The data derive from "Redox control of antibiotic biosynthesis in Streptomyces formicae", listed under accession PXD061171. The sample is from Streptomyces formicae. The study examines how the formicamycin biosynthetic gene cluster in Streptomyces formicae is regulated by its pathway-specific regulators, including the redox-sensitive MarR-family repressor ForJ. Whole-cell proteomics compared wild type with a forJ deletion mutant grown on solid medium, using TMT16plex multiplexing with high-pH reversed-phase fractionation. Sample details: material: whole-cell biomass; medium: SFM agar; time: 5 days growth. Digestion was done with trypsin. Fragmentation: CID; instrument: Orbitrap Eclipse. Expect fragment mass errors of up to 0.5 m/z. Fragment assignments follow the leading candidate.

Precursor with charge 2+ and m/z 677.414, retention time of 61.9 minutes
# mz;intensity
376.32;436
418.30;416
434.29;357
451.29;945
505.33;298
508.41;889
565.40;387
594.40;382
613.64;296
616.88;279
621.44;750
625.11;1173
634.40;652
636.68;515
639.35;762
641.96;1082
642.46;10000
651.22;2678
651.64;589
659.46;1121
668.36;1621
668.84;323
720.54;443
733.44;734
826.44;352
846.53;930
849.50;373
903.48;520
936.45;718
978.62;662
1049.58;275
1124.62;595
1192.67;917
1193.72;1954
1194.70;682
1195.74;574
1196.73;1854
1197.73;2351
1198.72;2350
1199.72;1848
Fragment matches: 376.32 b1 | 434.29 y1-NH3 | 451.29 y1 | 505.33 b2 | 508.41 y2 | 621.44 y3 | 634.40 b3 | 668.36 p-H2O^2+ | 720.54 y4 | 733.44 b4 | 846.53 b5 | 849.50 y5 | 903.48 b6 | 978.62 y6
Putative peptide: [+304.2071]-AEEVLGK[+304.2071]
Posterior probability: 0.99
Alternative assignments: none in contention
Modifications: a TMTpro tag on the N-terminus and a TMTpro tag on K7
Calculated mass: 1352.8161 Da
Backbone bonds with an ion: 6 of 6
Protein: Ribosomal RNA small subunit methyltransferase G (rsmG, A0A291QC41)
Protein positions: 126-132
Organism: Streptomyces formicae
Precursor neutral mass: 1352.813 Da
Residues the ladder does not order: none